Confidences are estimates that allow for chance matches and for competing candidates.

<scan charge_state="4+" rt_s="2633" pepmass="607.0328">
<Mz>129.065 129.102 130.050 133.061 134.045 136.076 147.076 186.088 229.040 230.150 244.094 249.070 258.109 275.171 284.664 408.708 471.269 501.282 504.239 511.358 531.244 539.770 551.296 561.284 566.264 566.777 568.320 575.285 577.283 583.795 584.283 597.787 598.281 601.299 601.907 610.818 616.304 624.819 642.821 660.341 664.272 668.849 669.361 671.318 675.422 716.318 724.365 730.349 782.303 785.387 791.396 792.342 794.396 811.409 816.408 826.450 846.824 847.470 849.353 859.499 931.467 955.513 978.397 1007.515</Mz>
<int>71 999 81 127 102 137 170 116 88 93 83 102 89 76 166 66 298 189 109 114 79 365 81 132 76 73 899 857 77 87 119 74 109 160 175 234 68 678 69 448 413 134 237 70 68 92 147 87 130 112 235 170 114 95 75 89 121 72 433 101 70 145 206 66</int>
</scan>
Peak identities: 134.045 = y1 +D; 249.070 = y2 +D; 504.239 = y4 +RV; 664.272 = y5 +C[+57.0215]; 792.342 = y6 +Q; 849.353 = y7 +G; 978.397 = y8 +E; 826.450 = b8; 539.770 = b10++ +HD; 575.285 = b11++ +A; 624.819 = b12++ +V; 660.341 = b13++ +A; 724.365 = b14++ +Q; 531.244 = b10-NH3++; 566.777 = b11-NH3++; 616.304 = b12-NH3++
Peptide candidates:
#1 KNEAIQAAHDAVAQEGQC[+57.0215]RVDD | high, 99%
PTMs: carbamidomethylation on C18
Monoisotopic mass: 2424.1088 Da
Error: -2.8 ppm
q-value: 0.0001

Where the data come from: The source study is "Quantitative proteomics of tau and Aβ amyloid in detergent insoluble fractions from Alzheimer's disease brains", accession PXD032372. Source organism: Homo sapiens. The sample: material: frontal cortex; clinical group: Alzheimer's disease. Proteins were digested with Lys-N. Acquisition details: instrument Orbitrap Eclipse, fragmentation HCD.